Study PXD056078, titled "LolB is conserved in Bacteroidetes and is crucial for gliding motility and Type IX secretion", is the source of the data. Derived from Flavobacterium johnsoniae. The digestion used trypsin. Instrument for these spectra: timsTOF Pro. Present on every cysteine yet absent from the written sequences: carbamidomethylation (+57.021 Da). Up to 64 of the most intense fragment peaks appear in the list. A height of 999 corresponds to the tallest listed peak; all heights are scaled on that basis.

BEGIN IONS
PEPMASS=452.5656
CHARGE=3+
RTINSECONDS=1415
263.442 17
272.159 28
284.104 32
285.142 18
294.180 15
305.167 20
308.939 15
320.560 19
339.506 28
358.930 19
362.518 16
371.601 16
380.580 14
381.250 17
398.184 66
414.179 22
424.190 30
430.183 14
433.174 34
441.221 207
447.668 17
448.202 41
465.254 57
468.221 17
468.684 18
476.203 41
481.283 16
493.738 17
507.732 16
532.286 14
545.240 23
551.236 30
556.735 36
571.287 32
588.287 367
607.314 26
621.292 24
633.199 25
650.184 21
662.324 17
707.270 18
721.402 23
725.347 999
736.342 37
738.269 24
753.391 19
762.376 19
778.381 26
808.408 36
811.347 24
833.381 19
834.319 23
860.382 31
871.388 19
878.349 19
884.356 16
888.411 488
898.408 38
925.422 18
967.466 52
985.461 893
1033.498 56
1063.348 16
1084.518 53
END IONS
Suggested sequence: SALVPYHFHER (confident, 99%)
Modifications: none | Chemical formula: C63H90N18O16 | Matched intensity: 74% | Bonds covered: 6 of 10 | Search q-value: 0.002 | Precursor neutral mass: 1354.675 Da | Cleavage: one end was not made by the enzyme | Residues the ladder does not order: S1-L3, H9-R11
Matched peaks: 272.159: b3, 381.250: int(ALVP), 398.184: int(PYH), 414.179: int(FHE), 424.190: y3-NH3, 441.221: y3, 551.236: int(HFHE), 588.287: y4, 725.347: y5, 811.347: int(PYHFHE), 871.388: y6-NH3, 888.411: y6, 967.466: y7-H2O, 985.461: y7, 1084.518: y8